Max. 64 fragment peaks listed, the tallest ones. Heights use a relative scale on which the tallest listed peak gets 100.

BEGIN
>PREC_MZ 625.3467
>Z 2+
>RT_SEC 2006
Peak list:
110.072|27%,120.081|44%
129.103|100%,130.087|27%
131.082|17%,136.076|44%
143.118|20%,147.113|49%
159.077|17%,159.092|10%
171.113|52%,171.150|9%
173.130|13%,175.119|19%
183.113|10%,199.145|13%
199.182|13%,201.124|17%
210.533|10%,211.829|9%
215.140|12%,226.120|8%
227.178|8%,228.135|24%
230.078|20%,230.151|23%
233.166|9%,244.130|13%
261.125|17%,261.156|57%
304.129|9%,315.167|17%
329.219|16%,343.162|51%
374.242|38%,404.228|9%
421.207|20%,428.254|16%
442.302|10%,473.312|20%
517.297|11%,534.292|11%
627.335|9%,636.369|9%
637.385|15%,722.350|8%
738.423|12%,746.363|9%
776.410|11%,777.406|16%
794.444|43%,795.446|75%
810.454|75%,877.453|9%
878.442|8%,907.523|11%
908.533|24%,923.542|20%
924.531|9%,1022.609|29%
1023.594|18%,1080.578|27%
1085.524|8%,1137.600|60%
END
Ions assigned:
- y(1) +K, 147.113
- y(2) +N, 261.156
- y(3) +I, 374.242
- y(4) +V, 473.312
- y(5) +Y, 636.369
- y(7) +GT, 794.444
- y(8) +L, 907.523
- b(2) +LG, 171.113
- b(3) +G, 228.135
- b(4) +D, 343.162
- y(1)-18, 129.103
- y(1)-17, 130.087
- y(2)-17, 244.130
- a(2), 143.118
- a(4), 315.167
- int GGD, 230.078
- int GTYV, 421.207
- imm(Y), 136.076
Interpretation: LGGDLGTYVINK - 0.99
Mods: none; Precursor error: +6.0 ppm; Matched intensity: 43%; Cleavages seen: 9 of 11; Species: Homo sapiens; Residues the ladder does not order: L1-G2, G6-T7

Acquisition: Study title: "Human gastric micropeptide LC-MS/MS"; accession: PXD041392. The sample was sourced from Homo sapiens. The enzyme used for digestion was trypsin. Instrument = Orbitrap Fusion Lumos.